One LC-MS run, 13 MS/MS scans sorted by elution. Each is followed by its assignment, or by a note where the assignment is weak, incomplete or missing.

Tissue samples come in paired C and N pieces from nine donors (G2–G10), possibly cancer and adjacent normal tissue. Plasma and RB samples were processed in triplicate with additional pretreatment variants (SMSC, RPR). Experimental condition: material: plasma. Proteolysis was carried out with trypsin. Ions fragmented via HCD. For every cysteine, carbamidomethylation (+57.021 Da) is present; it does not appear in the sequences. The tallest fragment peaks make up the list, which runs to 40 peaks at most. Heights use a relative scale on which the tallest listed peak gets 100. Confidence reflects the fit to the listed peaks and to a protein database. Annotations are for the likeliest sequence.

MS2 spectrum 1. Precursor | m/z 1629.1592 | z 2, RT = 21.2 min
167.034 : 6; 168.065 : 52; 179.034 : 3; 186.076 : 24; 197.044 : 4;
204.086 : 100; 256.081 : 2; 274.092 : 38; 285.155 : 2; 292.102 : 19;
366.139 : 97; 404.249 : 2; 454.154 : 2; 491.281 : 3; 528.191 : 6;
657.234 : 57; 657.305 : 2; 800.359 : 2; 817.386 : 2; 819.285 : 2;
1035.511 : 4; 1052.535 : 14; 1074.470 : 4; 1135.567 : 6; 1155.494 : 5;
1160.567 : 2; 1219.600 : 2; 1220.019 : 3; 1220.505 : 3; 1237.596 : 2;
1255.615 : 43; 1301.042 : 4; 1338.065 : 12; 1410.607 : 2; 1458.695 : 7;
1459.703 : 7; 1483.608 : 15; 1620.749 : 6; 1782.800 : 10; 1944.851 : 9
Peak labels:
404.25 → y4
491.28 → y5
285.16 → b3
817.39 → b8-H2O
168.07 → HexNAc-2H2O
186.08 → HexNAc-H2O
204.09 → HexNAc
274.09 → NeuAc-H2O
292.10 → NeuAc
366.14 → HexHexNAc
528.19 → Hex2HexNAc
657.23 → HexHexNAcNeuAc
1052.54 → Y0
1255.62 → Y1
1458.70 → Y2
1620.75 → Y3
1782.80 → Y4
1944.85 → Y5
1459.70 → Y2 13C
Top hit: GINYN[Glycan:HexNAc4Hex5NeuAc2]SSVAK (prob. 90%)
Cleavages seen: 3 of 9

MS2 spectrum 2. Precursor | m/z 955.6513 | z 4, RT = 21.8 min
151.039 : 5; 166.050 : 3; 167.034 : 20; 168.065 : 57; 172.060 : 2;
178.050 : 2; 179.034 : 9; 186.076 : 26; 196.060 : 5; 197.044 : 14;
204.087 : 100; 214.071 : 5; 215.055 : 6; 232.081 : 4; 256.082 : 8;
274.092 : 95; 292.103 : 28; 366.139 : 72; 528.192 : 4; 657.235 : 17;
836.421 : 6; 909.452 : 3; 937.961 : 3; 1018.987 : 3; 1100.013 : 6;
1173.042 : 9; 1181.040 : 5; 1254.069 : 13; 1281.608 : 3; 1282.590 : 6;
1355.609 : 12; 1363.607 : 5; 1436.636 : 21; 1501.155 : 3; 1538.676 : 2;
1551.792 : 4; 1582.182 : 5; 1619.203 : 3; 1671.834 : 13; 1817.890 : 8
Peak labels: -
Top hit: not identified

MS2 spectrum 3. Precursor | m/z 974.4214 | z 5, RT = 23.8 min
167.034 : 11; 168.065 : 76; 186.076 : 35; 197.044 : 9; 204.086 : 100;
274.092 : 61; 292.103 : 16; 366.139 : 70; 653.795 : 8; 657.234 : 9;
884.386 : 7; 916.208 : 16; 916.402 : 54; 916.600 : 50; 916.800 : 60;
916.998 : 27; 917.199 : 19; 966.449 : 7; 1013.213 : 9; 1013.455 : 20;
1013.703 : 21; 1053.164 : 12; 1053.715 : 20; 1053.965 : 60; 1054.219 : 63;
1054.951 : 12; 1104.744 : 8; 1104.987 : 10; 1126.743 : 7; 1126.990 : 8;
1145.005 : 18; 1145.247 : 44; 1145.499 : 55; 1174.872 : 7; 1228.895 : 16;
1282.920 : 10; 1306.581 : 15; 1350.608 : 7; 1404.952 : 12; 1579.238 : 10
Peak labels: -
Top hit: unidentified

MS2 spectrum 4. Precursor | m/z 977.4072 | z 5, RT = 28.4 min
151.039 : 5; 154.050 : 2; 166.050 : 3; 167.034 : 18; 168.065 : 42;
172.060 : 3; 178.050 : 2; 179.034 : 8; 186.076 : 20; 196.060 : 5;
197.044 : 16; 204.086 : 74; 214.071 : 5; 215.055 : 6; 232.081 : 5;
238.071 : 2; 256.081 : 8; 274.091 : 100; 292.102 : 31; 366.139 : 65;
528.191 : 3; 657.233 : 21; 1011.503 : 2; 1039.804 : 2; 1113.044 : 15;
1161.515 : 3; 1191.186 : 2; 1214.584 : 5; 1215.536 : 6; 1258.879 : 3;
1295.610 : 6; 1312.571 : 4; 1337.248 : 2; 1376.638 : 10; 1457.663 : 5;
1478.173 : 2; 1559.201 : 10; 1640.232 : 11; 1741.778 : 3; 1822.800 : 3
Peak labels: -
Top hit: no confident match

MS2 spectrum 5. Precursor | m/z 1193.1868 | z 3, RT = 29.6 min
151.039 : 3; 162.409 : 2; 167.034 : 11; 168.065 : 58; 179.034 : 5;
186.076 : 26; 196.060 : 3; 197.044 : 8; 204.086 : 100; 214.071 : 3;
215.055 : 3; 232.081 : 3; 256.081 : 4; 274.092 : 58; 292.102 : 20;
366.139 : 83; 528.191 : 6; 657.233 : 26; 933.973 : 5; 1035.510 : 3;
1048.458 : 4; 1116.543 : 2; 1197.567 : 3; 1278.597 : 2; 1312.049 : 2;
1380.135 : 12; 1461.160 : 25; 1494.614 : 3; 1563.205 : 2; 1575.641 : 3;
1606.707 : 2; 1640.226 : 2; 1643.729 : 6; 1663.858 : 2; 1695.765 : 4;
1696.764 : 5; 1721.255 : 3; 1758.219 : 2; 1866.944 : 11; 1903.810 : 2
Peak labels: -
Top hit: unidentified

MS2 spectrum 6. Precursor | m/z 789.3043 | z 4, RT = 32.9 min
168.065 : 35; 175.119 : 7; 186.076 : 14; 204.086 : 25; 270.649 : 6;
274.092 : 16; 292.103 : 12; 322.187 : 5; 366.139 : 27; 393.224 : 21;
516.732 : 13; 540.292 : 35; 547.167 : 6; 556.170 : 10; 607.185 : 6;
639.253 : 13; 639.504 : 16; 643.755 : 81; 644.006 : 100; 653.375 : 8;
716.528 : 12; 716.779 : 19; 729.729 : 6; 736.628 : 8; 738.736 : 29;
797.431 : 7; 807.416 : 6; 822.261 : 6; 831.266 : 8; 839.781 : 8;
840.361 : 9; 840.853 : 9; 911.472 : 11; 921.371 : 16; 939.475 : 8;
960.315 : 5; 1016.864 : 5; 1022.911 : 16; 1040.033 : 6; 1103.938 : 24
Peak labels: -
Top hit: not identified

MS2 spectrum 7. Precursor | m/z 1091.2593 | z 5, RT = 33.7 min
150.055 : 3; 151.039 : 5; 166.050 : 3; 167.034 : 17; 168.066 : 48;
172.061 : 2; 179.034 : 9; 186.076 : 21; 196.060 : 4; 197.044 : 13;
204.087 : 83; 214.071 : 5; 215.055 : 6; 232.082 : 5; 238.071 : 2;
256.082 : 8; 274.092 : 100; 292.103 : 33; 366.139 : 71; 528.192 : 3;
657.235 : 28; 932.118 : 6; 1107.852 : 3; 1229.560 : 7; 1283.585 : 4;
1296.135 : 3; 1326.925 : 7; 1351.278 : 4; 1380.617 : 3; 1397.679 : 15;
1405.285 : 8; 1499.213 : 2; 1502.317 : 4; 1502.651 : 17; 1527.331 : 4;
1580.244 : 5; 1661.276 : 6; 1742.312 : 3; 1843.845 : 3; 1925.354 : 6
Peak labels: -
Top hit: none found

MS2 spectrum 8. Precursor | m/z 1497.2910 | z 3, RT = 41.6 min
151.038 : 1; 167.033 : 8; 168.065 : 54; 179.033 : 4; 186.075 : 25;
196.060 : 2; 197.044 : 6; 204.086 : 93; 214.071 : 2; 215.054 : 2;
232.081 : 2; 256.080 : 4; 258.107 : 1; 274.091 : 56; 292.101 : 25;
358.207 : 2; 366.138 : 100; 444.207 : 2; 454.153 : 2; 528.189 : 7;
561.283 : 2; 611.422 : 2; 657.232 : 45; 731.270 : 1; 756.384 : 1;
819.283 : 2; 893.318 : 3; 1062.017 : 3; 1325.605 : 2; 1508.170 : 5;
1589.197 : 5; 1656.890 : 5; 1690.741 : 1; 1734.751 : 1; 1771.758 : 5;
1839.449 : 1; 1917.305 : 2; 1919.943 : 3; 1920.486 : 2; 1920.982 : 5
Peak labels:
358.21 → y3
444.21 → b4
756.38 → b7
168.07 → HexNAc-2H2O
186.08 → HexNAc-H2O
204.09 → HexNAc
274.09 → NeuAc-H2O
292.10 → NeuAc
366.14 → HexHexNAc
528.19 → Hex2HexNAc
657.23 → HexHexNAcNeuAc
1062.02 → Y1^2
1325.61 → Y4^2
1919.94 → Y0
258.11 → int(QE)
Top hit: SVQEIQATFFYFTPN[Glycan:HexNAc5Hex6NeuAc2]K (prob. 90%)
Cleavages seen: 3 of 15

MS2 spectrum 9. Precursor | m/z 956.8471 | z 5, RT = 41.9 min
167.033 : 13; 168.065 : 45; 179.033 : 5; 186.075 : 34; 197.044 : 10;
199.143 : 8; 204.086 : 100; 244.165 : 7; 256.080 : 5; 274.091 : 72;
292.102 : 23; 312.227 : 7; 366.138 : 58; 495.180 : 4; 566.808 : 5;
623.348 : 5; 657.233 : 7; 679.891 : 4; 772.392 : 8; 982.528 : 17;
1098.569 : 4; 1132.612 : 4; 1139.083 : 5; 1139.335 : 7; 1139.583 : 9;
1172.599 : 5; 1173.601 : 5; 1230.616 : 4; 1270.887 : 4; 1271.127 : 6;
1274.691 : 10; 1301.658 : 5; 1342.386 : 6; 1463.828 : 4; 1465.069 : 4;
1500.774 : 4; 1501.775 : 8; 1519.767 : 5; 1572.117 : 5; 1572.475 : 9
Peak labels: -
Top hit: unknown

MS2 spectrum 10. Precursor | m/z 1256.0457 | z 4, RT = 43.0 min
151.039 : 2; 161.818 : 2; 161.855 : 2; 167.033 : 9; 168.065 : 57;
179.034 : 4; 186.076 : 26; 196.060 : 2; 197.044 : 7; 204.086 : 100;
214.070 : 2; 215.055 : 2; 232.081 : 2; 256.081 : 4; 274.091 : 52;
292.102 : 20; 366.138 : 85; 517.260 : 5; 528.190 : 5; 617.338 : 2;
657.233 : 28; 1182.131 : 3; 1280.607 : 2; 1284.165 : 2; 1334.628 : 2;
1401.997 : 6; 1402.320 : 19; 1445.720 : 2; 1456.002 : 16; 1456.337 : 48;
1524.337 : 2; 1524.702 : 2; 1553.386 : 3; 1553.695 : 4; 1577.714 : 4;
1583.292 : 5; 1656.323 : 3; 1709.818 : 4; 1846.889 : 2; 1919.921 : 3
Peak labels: -
Top hit: unassigned

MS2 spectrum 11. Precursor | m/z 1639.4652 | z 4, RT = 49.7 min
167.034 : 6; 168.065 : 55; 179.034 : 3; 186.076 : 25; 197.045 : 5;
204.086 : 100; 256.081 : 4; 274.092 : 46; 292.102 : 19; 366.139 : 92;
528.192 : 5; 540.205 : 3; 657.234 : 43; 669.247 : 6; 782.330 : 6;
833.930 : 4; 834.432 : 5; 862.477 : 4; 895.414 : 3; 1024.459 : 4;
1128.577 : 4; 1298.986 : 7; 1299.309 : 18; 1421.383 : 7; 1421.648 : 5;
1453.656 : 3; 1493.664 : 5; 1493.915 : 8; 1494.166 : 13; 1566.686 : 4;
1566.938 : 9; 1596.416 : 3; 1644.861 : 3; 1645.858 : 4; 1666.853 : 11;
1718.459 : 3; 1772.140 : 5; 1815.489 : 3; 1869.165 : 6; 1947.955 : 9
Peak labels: -
Top hit: not identified

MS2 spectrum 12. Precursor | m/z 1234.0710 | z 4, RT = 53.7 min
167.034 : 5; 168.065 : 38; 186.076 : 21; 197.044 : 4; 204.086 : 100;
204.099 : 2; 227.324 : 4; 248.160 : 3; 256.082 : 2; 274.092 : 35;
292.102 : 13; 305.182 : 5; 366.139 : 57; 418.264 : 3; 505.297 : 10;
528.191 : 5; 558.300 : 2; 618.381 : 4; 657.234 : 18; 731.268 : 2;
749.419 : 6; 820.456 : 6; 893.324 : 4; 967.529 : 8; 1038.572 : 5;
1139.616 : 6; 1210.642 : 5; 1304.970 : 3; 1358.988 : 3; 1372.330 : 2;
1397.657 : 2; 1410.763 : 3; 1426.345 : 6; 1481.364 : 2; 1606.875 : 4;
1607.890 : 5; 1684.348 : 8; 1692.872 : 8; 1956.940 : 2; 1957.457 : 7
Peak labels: -
Top hit: none found

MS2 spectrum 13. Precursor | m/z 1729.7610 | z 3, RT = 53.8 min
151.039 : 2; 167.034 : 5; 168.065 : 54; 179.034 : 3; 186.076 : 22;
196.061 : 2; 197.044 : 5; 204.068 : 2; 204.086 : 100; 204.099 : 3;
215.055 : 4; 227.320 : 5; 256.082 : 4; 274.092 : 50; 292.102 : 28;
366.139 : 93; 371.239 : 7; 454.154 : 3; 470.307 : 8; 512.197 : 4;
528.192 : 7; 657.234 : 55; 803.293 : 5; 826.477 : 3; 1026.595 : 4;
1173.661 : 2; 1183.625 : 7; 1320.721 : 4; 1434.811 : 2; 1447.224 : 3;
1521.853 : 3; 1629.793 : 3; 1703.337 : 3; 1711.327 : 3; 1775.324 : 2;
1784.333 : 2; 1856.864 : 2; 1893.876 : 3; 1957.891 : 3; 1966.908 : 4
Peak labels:
371.24 → y3
470.31 → y4
826.48 → y7
1026.60 → y9
1173.66 → y10
1320.72 → y11
168.07 → HexNAc-2H2O
186.08 → HexNAc-H2O
204.09 → HexNAc
274.09 → NeuAc-H2O
292.10 → NeuAc
366.14 → HexHexNAc
512.20 → HexHexNAcFuc
528.19 → Hex2HexNAc
657.23 → HexHexNAcNeuAc
1183.63 → Y1^2
1447.22 → Y4^2
Top hit: VSNQTLSLFFTVLQDVPVR carrying about 3024 Da of N-glycan of unsettled composition (prob. 90%)